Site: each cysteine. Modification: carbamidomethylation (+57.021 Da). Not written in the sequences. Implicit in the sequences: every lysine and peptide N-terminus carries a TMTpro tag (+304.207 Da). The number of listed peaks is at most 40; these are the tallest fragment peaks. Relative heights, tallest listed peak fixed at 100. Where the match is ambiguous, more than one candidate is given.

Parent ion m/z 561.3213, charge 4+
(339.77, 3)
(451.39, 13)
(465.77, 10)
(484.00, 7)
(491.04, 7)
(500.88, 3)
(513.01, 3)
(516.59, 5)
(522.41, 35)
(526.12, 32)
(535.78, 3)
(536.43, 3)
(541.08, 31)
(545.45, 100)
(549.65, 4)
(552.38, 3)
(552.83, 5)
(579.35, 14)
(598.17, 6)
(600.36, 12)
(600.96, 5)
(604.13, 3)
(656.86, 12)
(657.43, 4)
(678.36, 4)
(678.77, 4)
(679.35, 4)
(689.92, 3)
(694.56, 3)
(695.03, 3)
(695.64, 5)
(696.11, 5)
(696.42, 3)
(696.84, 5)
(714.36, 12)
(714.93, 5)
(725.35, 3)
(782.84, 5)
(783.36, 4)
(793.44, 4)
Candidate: M[Oxidation]NLNHLEAIAHVQK [firm]
Modified residues: oxidation on M1
Formula: C86[13C]14H166N24[15N]4O27S
Theoretical neutral mass: 2241.2549 Da
Mass error: +0.5 ppm
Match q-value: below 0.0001
Protein: Triosephosphate isomerase (tpiA, A0A291Q5X7)
Residues: 17-30
Protein's organism: Streptomyces formicae
Order not fixed by the main ion series: M1-L3, E7-A10
Assignments: 451.39 (y1) | 465.77 (b5^2) | 579.35 (y2) | 600.36 (y8^2) | 656.86 (y9^2) | 678.36 (y3) | 679.35 (b3) | 714.36 (b10^2) | 793.44 (b4)

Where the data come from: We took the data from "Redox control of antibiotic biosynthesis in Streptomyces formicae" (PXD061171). Species: Streptomyces formicae. The sample: material: whole-cell biomass; medium: SFM agar; time: 5 days growth. Digestion was done with trypsin. Instrument used: Orbitrap Eclipse. Fragmentation used: CID. Expect fragment mass errors of up to 0.5 m/z.